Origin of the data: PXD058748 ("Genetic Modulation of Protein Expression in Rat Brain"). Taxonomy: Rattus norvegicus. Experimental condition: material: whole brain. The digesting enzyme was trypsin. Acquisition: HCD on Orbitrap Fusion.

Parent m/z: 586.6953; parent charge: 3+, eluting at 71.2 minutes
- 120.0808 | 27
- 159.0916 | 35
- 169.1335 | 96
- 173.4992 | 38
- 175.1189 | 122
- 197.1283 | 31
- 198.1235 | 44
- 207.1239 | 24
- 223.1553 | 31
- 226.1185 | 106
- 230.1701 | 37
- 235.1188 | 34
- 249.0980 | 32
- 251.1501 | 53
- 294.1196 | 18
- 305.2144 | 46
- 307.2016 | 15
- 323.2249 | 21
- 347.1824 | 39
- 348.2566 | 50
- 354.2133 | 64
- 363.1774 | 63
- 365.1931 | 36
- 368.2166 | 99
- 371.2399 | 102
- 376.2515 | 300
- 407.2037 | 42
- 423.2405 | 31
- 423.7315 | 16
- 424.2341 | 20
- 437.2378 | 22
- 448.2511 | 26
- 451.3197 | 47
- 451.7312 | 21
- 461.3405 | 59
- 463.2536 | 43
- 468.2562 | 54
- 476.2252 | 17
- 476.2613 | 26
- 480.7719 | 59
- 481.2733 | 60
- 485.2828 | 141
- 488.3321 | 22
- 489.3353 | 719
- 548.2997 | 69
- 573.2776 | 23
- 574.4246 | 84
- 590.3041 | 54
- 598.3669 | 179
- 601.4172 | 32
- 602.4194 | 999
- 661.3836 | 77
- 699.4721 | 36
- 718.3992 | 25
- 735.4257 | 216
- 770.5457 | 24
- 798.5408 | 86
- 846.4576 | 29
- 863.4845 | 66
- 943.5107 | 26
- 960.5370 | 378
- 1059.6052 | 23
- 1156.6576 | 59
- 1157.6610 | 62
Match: [TMTpro]-ALLPVPQHLNPVR
Confidence: confident, 99%
Competing matches: -
Calculated mass: 1757.0637 Da
Mass error: +0.2 ppm
Explained intensity: 85%
Bond coverage: 11 of 12
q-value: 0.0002
From protein: 2-hydroxyacyl-CoA lyase 2 (Ilvbl, A6K931)
Residues: 477-489
Organism: Rattus norvegicus
Neutral mass: 1757.064 Da
Fragment matches: 602.4194 [b3+], 489.3353 [b2+], 960.5370 [y8+], 376.2515 [b1+], 735.4257 [y6+], 598.3669 [y5+], 485.2828 [y4+], 175.1189 [y1+], 226.1185 [int PQ], 371.2399 [y3+], 368.2166 [y6++], 169.1335 [int PV-CO], 798.5408 [b5+], 574.4246 [a3+], 863.4845 [y7+], 354.2133 [y3-NH3+], 363.1774 [int PQH], 1157.6610 [y10+ 13C], 481.2733 [y8++ 13C], 461.3405 [a2+], 480.7719 [y8++], 1156.6576 [y10+], 468.2562 [y4-NH3+], 590.3041 [int PQHLN], 251.1501 [int HL], 348.2566 [a1+], 305.2144 [intact tag], 198.1235 [int PQ-CO], 365.1931 [int HLN], 699.4721 [b4+], 197.1283 [int PV], 223.1553 [int HL-CO], 846.4576 [y7-NH3+], 943.5107 [y8-NH3+], 476.2613 [int PQHL], 718.3992 [y6-NH3+], 770.5457 [a5+], 1059.6052 [y9+], 423.7315 [y7-NH3++]